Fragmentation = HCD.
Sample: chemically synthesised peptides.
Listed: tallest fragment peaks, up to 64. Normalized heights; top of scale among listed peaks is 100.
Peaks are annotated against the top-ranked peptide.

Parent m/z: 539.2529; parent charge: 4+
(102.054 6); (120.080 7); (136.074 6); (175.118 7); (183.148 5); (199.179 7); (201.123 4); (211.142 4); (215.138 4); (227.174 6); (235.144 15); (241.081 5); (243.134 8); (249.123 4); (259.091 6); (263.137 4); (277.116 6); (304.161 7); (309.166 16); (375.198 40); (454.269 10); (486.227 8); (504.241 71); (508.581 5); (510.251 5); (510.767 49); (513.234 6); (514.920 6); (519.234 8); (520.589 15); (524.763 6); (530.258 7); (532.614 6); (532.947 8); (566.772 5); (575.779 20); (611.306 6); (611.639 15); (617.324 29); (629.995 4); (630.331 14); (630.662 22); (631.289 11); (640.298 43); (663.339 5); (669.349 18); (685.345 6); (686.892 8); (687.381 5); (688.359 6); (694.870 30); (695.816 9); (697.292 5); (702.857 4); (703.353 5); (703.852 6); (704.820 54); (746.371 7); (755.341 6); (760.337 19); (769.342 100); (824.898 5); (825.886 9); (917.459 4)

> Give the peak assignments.
175.118	y1
304.161	y2
375.198	y3
504.241	y4
617.324	y5
309.166	y5^2+
746.371	y6
519.234	b8^2+
575.779	b9^2+
640.298	b10^2+
704.820	b11^2+
769.342	b12^2+
513.234	b12^3+
825.886	b13^2+
486.227	y4-H2O
566.772	b9-H2O^2+
631.289	b10-H2O^2+
695.816	b11-H2O^2+
760.337	b12-H2O^2+
102.054	a1
215.138	internal-IE-CO
241.081	internal-EE-H2O
243.134	internal-IE
259.091	internal-EE

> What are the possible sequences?
- EHQDRIEELEEELEAER - 99%

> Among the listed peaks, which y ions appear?
y1, y2, y3, y4, y5 and y6.

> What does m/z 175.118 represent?
That's y1 at m/z 175.118, in other words the last residue (R), charge 1+.

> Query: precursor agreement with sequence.
From the calculated m/z, 539.2541, an error of -2.2 ppm follows.